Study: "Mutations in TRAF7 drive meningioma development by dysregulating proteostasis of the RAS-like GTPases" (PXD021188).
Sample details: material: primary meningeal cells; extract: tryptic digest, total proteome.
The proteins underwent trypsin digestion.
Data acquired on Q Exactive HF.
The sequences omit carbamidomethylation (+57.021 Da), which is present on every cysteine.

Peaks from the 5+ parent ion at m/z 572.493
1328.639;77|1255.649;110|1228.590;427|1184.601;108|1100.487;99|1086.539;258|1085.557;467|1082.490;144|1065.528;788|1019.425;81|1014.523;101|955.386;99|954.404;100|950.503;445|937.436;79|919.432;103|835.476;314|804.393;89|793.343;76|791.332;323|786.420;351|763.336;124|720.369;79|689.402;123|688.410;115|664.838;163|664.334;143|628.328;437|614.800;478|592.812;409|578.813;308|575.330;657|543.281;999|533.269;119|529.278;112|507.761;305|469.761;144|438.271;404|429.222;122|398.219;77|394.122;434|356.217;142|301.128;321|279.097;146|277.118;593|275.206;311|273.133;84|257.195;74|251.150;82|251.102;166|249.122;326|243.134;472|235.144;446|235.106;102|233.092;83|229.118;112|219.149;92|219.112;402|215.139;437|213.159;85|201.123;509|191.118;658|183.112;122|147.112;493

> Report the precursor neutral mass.
That works out to 2857.429 Da: (m/z − 1.00728) × 5.

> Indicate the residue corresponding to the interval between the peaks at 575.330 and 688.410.
The observed gap, 113.080, agrees with the residue mass of leucine or isoleucine (L/I), 113.084.

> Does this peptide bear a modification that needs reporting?
No, none to report.

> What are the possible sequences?
1) LELVHHGPMAVAFEVYDDFLHYKK	very high, 99%

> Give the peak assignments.
147.112 = y1; 275.206 = y2; 438.271 = y3; 575.330 = y4; 688.410 = y5; 835.476 = y6; 950.503 = y7; 1065.528 = y8; 533.269 = y8(2+); 1228.590 = y9; 614.800 = y9(2+); 664.334 = y10(2+); 243.134 = b2; 356.217 = b3; 786.420 = b7; 1014.523 = b9; 507.761 = b9(2+); 1085.557 = b10; 543.281 = b10(2+); 1184.601 = b11; 592.812 = b11(2+); 1255.649 = b12; 628.328 = b12(2+); 257.195 = y2-18; 215.139 = a2; 191.118 = int AF-28; 201.123 = int EV-28; 213.159 = int LV; 219.112 = int AF; 229.118 = int EV; 249.122 = int FE-28; 251.102 = int YD-28; 251.150 = int LH; 273.133 = int HY-28; 277.118 = int FE; 279.097 = int YD; 301.128 = int HY; 394.122 = int YDD; 398.219 = int FLH; 429.222 = int HYK; 664.838 = y10(2+) isotope